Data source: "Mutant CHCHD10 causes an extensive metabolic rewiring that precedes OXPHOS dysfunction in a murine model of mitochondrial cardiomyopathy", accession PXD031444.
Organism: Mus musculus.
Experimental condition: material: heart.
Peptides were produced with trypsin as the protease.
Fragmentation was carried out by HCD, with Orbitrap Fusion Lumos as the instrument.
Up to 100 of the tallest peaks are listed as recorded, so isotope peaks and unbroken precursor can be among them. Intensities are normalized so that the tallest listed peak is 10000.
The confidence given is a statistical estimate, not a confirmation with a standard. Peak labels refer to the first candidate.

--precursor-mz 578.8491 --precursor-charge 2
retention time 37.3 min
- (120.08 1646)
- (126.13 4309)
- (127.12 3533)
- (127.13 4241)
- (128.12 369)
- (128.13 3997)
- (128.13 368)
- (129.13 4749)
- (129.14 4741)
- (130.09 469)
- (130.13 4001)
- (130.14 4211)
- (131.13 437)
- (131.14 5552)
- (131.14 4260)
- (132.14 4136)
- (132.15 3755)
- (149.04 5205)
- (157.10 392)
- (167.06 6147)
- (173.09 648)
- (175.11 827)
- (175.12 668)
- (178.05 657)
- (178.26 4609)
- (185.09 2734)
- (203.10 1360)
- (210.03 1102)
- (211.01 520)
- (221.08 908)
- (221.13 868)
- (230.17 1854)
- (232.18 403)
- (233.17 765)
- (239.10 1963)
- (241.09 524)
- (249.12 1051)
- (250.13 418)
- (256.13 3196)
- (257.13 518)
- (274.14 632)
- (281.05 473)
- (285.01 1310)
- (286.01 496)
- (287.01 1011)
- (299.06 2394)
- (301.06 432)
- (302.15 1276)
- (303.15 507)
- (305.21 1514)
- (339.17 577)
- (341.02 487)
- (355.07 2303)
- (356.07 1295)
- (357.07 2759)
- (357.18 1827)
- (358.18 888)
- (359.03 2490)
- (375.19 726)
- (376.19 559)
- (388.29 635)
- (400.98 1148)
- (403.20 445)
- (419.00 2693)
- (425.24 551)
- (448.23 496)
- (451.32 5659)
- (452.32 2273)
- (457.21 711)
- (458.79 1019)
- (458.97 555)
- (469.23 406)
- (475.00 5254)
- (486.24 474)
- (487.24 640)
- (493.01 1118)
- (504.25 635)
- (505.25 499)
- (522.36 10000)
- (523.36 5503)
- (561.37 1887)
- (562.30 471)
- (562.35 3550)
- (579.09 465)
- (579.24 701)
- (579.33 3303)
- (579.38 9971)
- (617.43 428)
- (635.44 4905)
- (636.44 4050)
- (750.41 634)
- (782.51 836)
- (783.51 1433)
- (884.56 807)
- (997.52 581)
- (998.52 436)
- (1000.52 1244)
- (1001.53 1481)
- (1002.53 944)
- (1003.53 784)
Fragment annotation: 451.32 (y1 +K(+304.21)), 522.36 (y2 +A), 635.44 (y3 +I), 782.51 (y4 +F), 203.10 (b2 +TT), 274.14 (b3 +A), 375.19 (b4 +T), 617.43 (y3-H2O), 185.09 (b2-H2O), 256.13 (b3-H2O), 357.18 (b4-H2O), 504.25 (b5-H2O), 175.11 (a2), 120.08 (imm. F), 305.21 (whole tag), 126.13 (reporter ion), 127.12 (reporter ion), 127.13 (reporter ion), 128.12 (reporter ion), 128.13 (reporter ion), 128.13 (reporter ion), 129.13 (reporter ion), 129.14 (reporter ion), 130.13 (reporter ion), 130.14 (reporter ion), 131.13 (reporter ion), 131.14 (reporter ion), 131.14 (reporter ion), 132.14 (reporter ion), 132.15 (reporter ion), 257.13 (b3-H2O isotope), 358.18 (b4-H2O isotope), 452.32 (y1 isotope), 523.36 (y2 isotope), 636.44 (y3 isotope)
Candidate sequences:
#1 TTATFIAK(+304.21) [99%]
Mods: a TMTpro tag on K8 | Mass error: +1.1 ppm | Matched intensity: 53% | Bond coverage: 6 of 7 | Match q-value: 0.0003 | Protein match: Titin (Ttn, A2ASS6) | Neutral mass: 1155.684 Da